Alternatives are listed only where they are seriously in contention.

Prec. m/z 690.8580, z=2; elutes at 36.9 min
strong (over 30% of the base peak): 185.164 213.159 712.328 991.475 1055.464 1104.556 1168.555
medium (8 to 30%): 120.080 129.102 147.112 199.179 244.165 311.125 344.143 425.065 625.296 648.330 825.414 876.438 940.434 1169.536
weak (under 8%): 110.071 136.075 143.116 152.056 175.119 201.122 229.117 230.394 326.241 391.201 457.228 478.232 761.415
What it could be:
* VLIDDLSFSM[+15.9949]PK - 99%
PTMs: oxidation on M10
Theoretical neutral mass: 1379.7007 Da
Bonds covered: 10 of 11
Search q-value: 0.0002
Protein: Energy-dependent translational throttle protein EttA (ettA, Q9KU31)
Residues: 337-348
Organism: Vibrio cholerae
Order not shown by the fragments: V1-L2
Fragment assignments: y_1 147.112, y_2 244.165, y_3 391.201, y_4 478.232, y_5 625.296, y_6 712.328, y_7 825.414, y_8 940.434, y_9 1055.464, y_10 1168.555, b_2 213.159, b_3 326.241, y_1-H2O 129.102, y_6-CH4SO 648.330, y_7-CH4SO 761.415, y_8-CH4SO 876.438, y_9-CH4SO 991.475, y_10-CH4SO 1104.556, a_2 185.164, int(LS) 201.122, int(ID) 229.117, int(IDD) 344.143, int(LIDD) 457.228, F immonium 120.080

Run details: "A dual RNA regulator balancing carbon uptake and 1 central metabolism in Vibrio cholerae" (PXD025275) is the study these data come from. Species: Vibrio cholerae O1 biovar El Tor str. N16961. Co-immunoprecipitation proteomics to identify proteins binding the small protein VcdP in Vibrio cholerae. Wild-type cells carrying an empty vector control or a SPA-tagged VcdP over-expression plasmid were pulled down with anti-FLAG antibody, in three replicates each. enzyme=trypsin. The mass spectrometer used was Q Exactive Plus, with HCD as the fragmentation method.